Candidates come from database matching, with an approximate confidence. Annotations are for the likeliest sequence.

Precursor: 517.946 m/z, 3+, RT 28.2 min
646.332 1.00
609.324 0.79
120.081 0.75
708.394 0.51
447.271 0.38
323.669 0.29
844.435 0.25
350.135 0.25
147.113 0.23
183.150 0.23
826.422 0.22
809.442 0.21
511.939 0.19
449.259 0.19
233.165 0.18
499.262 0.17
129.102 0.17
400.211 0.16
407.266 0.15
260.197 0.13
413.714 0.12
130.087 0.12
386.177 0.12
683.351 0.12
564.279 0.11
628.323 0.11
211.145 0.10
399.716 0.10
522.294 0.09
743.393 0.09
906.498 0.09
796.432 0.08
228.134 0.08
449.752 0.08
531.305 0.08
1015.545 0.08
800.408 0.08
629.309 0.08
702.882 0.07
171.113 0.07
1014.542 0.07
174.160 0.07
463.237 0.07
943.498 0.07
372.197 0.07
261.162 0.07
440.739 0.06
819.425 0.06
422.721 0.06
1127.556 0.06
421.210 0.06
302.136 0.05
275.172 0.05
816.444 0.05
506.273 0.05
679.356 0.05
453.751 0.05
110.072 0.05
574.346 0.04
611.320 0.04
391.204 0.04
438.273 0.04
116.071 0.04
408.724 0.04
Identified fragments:
y1 +K: 147.113
y2 +I: 260.197
y3 +F: 407.266
y4 +D: 522.294
y5 +S: 609.324
y6 +V: 708.394
y7 +T: 809.442
y8 +P: 906.498
y8++: 453.751
y12++: 702.882
b2 +FL: 261.162
b4 +RN: 531.305
b5 +D: 646.332
b5++: 323.669
b6 +P: 743.393
b6++: 372.197
b7 +T: 844.435
b7++: 422.721
b8 +V: 943.498
y1-H2O: 129.102
y1-NH3: 130.087
b5-H2O: 628.323
b5-NH3: 629.309
b7-H2O: 826.422
b7-H2O++: 413.714
b10-H2O: 1127.556
b10-H2O++: 564.279
a2: 233.165
parent-H2O+++: 511.939
int. VSD: 302.136
int. SDF: 350.135
int. RND: 386.177
int. LRND: 499.262
imm(F): 120.081
Peptide: FLRNDPTVSDFIK
ID confidence: confident
Other possibilities: n/a
Mods: none
Chemical formula: C71H110N18O21
Theoretical neutral mass: 1550.8093 Da
Bonds covered: 11 of 12
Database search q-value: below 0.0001
Measured neutral mass: 1550.816 Da

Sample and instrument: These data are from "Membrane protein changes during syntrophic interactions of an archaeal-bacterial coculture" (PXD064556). Organisms in this study: Nitratidesulfovibrio vulgaris str. Hildenborough and Methanococcus maripaludis S2. The sample: treatment: monoculture; material: whole cells; medium: CCMA medium, anaerobic, 37 °C; time: stationary phase. Digested with trypsin. Note that the data were acquired on Orbitrap Exploris 480 with HCD fragmentation.